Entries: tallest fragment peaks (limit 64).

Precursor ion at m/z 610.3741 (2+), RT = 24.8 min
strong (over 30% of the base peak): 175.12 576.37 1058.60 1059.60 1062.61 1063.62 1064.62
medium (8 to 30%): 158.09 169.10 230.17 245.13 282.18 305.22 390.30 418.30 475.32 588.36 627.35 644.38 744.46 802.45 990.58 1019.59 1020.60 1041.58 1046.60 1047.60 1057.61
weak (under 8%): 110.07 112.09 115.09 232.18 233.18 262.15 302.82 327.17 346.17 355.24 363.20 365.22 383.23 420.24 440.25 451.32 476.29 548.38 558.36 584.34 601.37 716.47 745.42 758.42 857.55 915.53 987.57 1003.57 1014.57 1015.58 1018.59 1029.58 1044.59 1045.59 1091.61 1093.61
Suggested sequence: [TMTpro]-LGTPALTSR
P(correct): 0.99
Other contenders: nothing close
Mods: a TMTpro tag on the N-terminus
Precursor mass error: +6.5 ppm
Explained intensity: 36%
Bonds covered: 7 of 8
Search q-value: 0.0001
Organism: Mus musculus
Precursor neutral mass: 1218.734 Da
Order not shown by the fragments: P4-A5
Peaks accounted for: 175.12 (y1), 262.15 (y2), 363.20 (y3), 476.29 (y4), 644.38 (y6), 745.42 (y7), 802.45 (y8), 418.30 (b1), 475.32 (b2), 576.37 (b3), 744.46 (b5), 857.55 (b6), 158.09 (y1-NH3), 245.13 (y2-NH3), 346.17 (y3-NH3), 627.35 (y6-NH3), 558.36 (b3-H2O), 390.30 (a1), 548.38 (a3), 716.47 (a5), 601.37 (precursor-H2O^2), 282.18 (int(PAL)), 327.17 (int(GTPA)), 383.23 (int(TPAL)), 112.09 (imm. R-NH3), 305.22 (tag ion)

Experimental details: The sample derives from Mus musculus. Recorded for this sample: run type: fraction series; material: liver; fraction: 48. Protease used: trypsin. MS2 spectra: HCD, acquired on Orbitrap Exploris 480.